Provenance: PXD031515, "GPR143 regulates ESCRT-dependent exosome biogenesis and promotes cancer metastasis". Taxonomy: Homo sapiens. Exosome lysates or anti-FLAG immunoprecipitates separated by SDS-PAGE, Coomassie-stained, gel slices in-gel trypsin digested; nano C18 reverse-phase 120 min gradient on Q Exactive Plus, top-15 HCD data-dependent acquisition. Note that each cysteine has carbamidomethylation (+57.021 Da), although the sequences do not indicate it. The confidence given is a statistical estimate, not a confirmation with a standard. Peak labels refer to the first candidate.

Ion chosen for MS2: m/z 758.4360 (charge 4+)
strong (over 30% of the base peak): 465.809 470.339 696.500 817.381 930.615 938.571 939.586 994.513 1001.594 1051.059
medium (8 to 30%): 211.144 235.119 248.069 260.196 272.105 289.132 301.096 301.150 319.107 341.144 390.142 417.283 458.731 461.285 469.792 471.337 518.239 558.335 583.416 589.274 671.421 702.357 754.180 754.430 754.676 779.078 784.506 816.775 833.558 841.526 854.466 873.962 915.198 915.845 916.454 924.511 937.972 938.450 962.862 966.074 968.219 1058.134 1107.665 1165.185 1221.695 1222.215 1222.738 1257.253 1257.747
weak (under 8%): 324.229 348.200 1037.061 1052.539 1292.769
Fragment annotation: int LP = 211.14; int PH = 235.12; int CS = 248.07; y2 = 260.20; b2-NH3 = 272.11; b2 = 289.13; int CSA-H2O = 301.10; int SAAA = 301.15; int CSA = 319.11; int LLP = 324.23; int LPH = 348.20; int CSAA = 390.14; y7++ = 417.28; b9++ = 458.73; int LLPH = 461.29; y8++ = 465.81; b5 = 518.24; int PHLLP = 558.34; y5 = 583.42; b6 = 589.27; int PHLLPL = 671.42; y6 = 696.50; b7 = 702.36; prec-NH3++++ = 754.18; prec-NH3++++ isotope = 754.43; prec-NH3++++ 2nd isotope = 754.68; b21+++ = 779.08; b22+++ = 816.78; b8 = 817.38; y7 = 833.56; b23+++ = 854.47; b9 = 916.45; b25+++ = 924.51; y8 = 930.62; b17++ = 937.97; y16++ = 966.07; b18++ = 994.51; y17++ = 1001.59; b19++ = 1051.06; y18++ = 1058.13; y19++ = 1107.67; y20++ = 1165.19; y22++ = 1257.25; y22++ isotope = 1257.75; y23++ = 1292.77
Best match: KCSAAALDVLANVFREELLPHLLPLLK
Probability: 0.99
PTMs: only the fixed ones; Intensity explained: 75%; Bond coverage: 17 of 26; From protein: Transportin-2 (TNPO2, O14787); Observed mass: 3029.715 Da; Stretches of unproven order: K1-C2, S3-A4, N12-E17, P24-L25, L26-K27